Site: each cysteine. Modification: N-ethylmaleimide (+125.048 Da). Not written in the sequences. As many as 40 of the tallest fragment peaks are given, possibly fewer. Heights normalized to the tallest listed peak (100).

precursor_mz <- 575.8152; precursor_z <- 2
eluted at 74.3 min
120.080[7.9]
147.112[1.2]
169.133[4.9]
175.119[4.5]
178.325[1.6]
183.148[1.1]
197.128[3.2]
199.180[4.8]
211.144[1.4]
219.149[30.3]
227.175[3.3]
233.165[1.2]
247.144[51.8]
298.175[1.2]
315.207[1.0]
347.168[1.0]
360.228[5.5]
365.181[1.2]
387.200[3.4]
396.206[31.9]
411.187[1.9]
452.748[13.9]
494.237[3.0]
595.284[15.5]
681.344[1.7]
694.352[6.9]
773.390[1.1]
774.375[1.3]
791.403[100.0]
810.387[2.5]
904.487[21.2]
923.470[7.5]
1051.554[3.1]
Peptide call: VFLPVTFGDR
ID confidence: confident
Chemical formula: C55H83N13O14
Theoretical neutral mass: 1149.6182 Da
Intensity explained: 92%
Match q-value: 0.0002
Peptide ends: one end was not made by the enzyme
Fragment assignments: 120.080 Imm-F | 169.133 int(PV-CO) | 175.119 y1 | 183.148 int(LP-CO) | 197.128 int(PV) | 211.144 int(LP) | 219.149 a2 | 247.144 b2 | 298.175 int(PVT) | 347.168 y3 | 360.228 b3 | 387.200 y7-H2O++ | 396.206 y7++ | 452.748 y8++ | 494.237 y4 | 595.284 y5 | 694.352 y6 | 773.390 y7-H2O | 774.375 y7-NH3 | 791.403 y7 | 904.487 y8 | 1051.554 y9

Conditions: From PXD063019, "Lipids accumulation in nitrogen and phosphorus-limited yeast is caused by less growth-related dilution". Species listed for the study: Yarrowia lipolytica and Rhodotorula toruloides. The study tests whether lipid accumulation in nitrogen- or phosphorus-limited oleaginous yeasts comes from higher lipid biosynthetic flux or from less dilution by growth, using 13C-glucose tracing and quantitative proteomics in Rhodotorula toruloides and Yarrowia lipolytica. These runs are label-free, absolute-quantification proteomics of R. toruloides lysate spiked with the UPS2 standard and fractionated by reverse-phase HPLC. The sample: strain: IFO0880; material: cells; method: label-free data-dependent acquisition, Orbitrap Fusion Lumos. Proteolysis: trypsin. Fragmentation: HCD.